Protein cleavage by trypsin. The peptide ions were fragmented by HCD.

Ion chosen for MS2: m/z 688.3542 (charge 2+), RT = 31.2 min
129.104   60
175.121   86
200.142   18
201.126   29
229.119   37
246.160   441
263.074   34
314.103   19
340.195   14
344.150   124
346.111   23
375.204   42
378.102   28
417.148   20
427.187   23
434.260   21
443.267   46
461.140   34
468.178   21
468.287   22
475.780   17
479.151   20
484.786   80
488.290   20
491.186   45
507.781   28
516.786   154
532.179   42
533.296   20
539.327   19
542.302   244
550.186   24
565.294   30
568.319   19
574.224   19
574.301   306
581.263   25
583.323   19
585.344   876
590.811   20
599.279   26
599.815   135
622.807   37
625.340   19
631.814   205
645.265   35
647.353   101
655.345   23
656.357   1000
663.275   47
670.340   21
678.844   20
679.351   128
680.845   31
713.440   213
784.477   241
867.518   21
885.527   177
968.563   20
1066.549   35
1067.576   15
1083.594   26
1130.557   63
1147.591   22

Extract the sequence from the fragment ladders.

For precursor m/z 688.3542 and charge 2+: neutral mass 1374.694 Da.

y series, read from the C-terminus, starting from water plus a proton (19.018):
y1 175.121: +156.103 = R
y2 246.160: +71.039 = A
y3 375.204: +129.044 = E
y4 488.290: +113.086 = L/I
y5 585.344: +97.054 = P
y6 713.440: +128.096 = K
y7 784.477: +71.037 = A
y8 885.527: +101.050 = T
y10 1147.591: +262.064 = a gap that fits D + M(+15.99), or M + M (order open)
MH+ minus the last y ion: 228.11 = a gap that fits D + L/I, or E + V, or M + P (order open)

From the N-terminus, the b series, with one proton (1.007) as its origin:
b2 229.119: +228.112 = a gap that fits D + L/I, or E + V, or M + P (order open)
b3 344.150: +115.031 = D
b4 491.186: +147.036 = M(+15.99)
b6 663.275: +172.089 = a gap that fits A + T (order open)
b(n) 1130.557: +467.282 = an unassigned stretch
(MH+ - H2O) less the final b ion: 227.13 = a gap that fits A + R, or L/I + N, or Q + V (order open)

Putting the steps together: (228.112 Da)DM(ox)TAKPLEAR. This is not a full sequence. L = Leu or Ile.

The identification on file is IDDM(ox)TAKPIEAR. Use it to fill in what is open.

- ID: calculated 228.111, observed 228.112
The whole peptide comes to 1374.681 Da, against 1374.694 measured.

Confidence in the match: confident
Labelled peaks: 175.121 y1, 200.142 AK internal, 201.126 a2, 229.119 b2, 246.160 y2, 263.074 DM(ox) internal, 344.150 b3, 375.204 y3, 378.102 DDM(ox) internal, 427.187 b4-CH4SO, 434.260 y8-H2O²⁺, 443.267 y8²⁺, 468.287 KPIE internal, 479.151 DDM(ox)T internal, 484.786 y9-CH4SO²⁺, 488.290 y4, 491.186 b4, 507.781 y9-H2O²⁺, 516.786 y9²⁺, 542.302 y10-CH4SO²⁺, 565.294 y10-H2O²⁺, 568.319 y5-NH3, 574.224 b5-H2O, 574.301 y10²⁺, 585.344 y5, 599.279 b6-CH4SO, 599.815 y11-CH4SO²⁺, 622.807 y11-H2O²⁺, 631.814 y11²⁺, 645.265 b6-H2O, 656.357 prec-CH4SO²⁺, 663.275 b6, 679.351 prec-H2O²⁺, 713.440 y6, 784.477 y7, 867.518 y8-H2O, 885.527 y8, 968.563 y9-CH4SO, 1066.549 b10-CH4SO, 1083.594 y10-CH4SO, 1130.557 b10, 1147.591 y10